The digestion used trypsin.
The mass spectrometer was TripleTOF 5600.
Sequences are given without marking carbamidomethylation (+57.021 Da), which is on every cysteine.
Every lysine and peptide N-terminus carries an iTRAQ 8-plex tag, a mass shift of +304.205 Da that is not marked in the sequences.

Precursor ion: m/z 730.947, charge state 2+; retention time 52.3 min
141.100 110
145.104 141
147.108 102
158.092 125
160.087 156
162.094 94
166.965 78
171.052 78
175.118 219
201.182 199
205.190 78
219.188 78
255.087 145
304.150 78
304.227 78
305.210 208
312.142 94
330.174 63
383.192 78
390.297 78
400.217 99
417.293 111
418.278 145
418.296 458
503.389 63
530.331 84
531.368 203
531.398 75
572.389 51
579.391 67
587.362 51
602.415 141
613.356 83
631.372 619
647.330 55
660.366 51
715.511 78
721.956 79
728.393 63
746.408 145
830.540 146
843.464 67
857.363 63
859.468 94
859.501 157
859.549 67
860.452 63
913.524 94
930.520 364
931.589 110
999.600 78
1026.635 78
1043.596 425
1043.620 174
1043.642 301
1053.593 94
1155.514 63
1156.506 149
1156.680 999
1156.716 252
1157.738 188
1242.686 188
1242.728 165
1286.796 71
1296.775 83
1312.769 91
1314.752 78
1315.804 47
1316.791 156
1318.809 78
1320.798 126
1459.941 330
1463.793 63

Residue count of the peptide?
The peptide has 10 residues.

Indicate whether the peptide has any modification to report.
No, nothing to report.

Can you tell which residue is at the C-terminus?
Arginine, symbol R.

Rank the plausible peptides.
LLALDTLLER, 99%

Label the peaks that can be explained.
631.37 y_5
418.30 b_1
930.52 y_8
175.12 y_1
1157.74 b_8
1043.62 y_9
859.50 y_7
830.54 b_5
746.41 y_6
602.42 b_3
158.09 y_1-NH3
931.59 b_6
400.22 y_3-NH3
530.33 y_4
613.36 y_5-H2O
721.96 precursor-H2O++
1026.64 b_7-H2O
390.30 a_1
715.51 b_4
1286.80 b_9
503.39 a_2
728.39 y_6-H2O

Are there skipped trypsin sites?
No missed sites.